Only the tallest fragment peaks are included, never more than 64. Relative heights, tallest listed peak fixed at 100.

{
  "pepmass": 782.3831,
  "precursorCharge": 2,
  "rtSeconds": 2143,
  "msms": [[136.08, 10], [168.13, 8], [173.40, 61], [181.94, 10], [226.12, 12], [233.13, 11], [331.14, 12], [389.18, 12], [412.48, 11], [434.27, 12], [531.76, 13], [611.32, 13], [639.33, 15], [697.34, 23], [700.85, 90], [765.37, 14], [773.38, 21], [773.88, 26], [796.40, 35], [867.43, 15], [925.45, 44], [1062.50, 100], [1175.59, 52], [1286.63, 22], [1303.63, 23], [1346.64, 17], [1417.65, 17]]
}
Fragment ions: 136.08 = Y immonium, 226.12 = PQ internal, 233.13 = a2, 389.18 = b3, 531.76 = y8^2, 639.33 = b5, 697.34 = y5, 700.85 = y11^2, 773.38 = precursor-H2O^2, 773.88 = precursor-NH3^2, 796.40 = y6, 867.43 = b7, 925.45 = y7, 1062.50 = y8, 1175.59 = y9, 1286.63 = y10-NH3, 1303.63 = y10, 1346.64 = b10, 1417.65 = b11
Matches: {"YPQLHEVFW[+31.9898]NAK": "85%"}
PTMs: dioxidation on W9 | Formula: C74H102N18O20 | Share of listed intensity explained: 80% | Cleavages seen: 9 of 11 | Source protein: Superoxide dismutase [Ni] (sodN, A0A0D8FWJ3) | Residues: 158-169 | Order taken from the database: F8-N10

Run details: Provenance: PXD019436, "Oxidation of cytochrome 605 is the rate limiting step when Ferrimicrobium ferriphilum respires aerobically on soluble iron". Organism: Ferrimicrobium acidiphilum DSM 19497. Recorded for this sample: run type: fraction series; strain: DSM 19497; material: cells; fraction: basic reverse phase fraction 02. The digestion used trypsin. Instrument = Orbitrap Fusion; fragmentation = HCD.